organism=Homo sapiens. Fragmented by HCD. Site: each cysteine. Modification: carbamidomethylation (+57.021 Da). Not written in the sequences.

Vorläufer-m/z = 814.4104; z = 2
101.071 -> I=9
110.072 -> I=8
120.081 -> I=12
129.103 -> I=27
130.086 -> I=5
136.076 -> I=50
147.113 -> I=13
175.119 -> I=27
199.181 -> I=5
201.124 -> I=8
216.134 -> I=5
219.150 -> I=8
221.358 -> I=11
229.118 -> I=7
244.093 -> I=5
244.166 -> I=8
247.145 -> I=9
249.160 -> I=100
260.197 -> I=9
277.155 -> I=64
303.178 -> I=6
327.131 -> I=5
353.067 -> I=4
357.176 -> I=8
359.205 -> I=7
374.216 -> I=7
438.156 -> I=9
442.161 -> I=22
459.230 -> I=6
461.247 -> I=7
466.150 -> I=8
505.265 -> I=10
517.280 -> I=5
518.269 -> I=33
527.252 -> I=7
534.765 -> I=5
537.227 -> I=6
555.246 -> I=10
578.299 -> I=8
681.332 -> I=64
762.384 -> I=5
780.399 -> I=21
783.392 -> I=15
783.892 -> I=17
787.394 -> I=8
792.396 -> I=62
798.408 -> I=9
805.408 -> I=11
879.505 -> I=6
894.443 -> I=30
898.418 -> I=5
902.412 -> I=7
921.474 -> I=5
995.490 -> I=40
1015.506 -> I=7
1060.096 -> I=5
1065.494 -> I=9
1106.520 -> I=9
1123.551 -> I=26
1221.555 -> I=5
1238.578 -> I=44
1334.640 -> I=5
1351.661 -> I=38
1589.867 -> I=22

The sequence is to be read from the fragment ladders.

With m/z 814.4104 and charge 2+, the precursor has a neutral mass of 1626.806 Da.

y ladder, starting at 19.018 for water plus a proton, read from the C-terminus:
y1 175.119: +156.101 = R
y2 303.178: +128.059 = Q
y3 374.216: +71.038 = A
y4 461.247: +87.031 = S
y5 518.269: +57.022 = G
y6 681.332: +163.063 = Y
y7 780.399: +99.067 = V
y8 894.443: +114.044 = N
y9 995.490: +101.047 = T
y10 1123.551: +128.061 = Q
y11 1238.578: +115.027 = D
y12 1351.661: +113.083 = L/I
Subtracting the last y ion from MH+: 276.15 = possibly L/I + Y

The b series is read from the N-terminus and starts from a proton (1.007):
b2 277.155: +276.148 = possibly L/I + Y
b4 505.265: +228.110 = possibly D + L/I, or E + V, or M + P

Together the steps give <gap 276.148>LDQTNVYGSAQR, with each open stretch written as its mass. I and L are not distinguished.

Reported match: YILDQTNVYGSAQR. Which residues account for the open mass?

- YI: calculated 276.147, observed 276.148
Total: 1626.800 Da calculated, 1626.806 Da from the precursor.

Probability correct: 99%
Assignments: 175.119 y1+ +R | 303.178 y2+ +Q | 374.216 y3+ +A | 461.247 y4+ +S | 518.269 y5+ +G | 681.332 y6+ +Y | 780.399 y7+ +V | 894.443 y8+ +N | 995.490 y9+ +T | 1123.551 y10+ +Q | 1238.578 y11+ +D | 1351.661 y12+ +L | 277.155 b2+ +YI | 505.265 b4+ +LD | 762.384 y7-H2O+ | 1106.520 y10-NH3+ | 1221.555 y11-NH3+ | 1334.640 y12-NH3+ | 249.160 a2+ | 805.408 p-H2O++ | 201.124 internal LD-CO | 229.118 internal LD | 244.093 internal DQ | 357.176 internal LDQ | 101.071 Imm-Q | 136.076 Imm-Y